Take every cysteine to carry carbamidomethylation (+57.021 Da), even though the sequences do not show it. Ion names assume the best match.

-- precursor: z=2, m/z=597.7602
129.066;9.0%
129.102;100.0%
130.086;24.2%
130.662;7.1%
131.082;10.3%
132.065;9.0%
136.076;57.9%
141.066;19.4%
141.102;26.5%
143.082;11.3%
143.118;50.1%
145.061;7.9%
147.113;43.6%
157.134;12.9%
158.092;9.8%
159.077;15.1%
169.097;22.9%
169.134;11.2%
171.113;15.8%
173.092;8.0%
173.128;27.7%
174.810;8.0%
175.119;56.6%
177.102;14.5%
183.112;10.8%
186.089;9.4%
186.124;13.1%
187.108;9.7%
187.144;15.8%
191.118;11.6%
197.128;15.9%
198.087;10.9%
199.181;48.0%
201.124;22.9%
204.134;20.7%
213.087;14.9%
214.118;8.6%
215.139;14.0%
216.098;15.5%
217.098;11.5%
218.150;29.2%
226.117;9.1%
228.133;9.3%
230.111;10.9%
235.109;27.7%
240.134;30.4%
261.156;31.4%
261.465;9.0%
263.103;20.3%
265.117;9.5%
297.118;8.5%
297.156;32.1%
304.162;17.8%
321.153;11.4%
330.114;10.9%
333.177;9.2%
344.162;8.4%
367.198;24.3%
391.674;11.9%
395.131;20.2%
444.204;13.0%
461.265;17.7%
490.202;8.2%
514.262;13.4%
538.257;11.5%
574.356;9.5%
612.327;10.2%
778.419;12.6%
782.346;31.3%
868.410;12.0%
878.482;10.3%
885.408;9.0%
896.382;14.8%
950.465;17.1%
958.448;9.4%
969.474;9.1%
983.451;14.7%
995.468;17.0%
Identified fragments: {"129.102": "y1-H2O", "130.086": "y1-NH3", "136.076": "Y immonium", "147.113": "y1", "186.124": "y2-H2O", "187.108": "y2-NH3", "204.134": "y2", "235.109": "a2", "263.103": "b2", "367.198": "y3", "514.262": "y4", "983.451": "y9-CH4SO"}
Plausible peptides:
1. FDEAM[Oxidation]AFYGK [very strong, 99%]
Error: -0.4 ppm; Matched intensity: 26%; Protein: 3-demethylubiquinone-9 3-methyltransferase (ubiG, Q1LEU4); Taxon: Cupriavidus metallidurans; Precursor neutral mass: 1193.506 Da; Order taken from the database: F1-D2, E3-A6

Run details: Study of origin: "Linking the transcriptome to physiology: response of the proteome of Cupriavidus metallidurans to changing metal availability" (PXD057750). Species: Cupriavidus metallidurans CH34. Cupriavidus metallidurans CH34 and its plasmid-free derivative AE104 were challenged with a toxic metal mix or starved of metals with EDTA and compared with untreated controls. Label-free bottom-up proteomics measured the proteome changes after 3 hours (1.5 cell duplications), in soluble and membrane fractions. Sample conditions: medium: Tris-buffered mineral salt medium with sodium gluconate. Protease: trypsin. Recorded with HCD fragmentation (instrument: Orbitrap Exploris 480).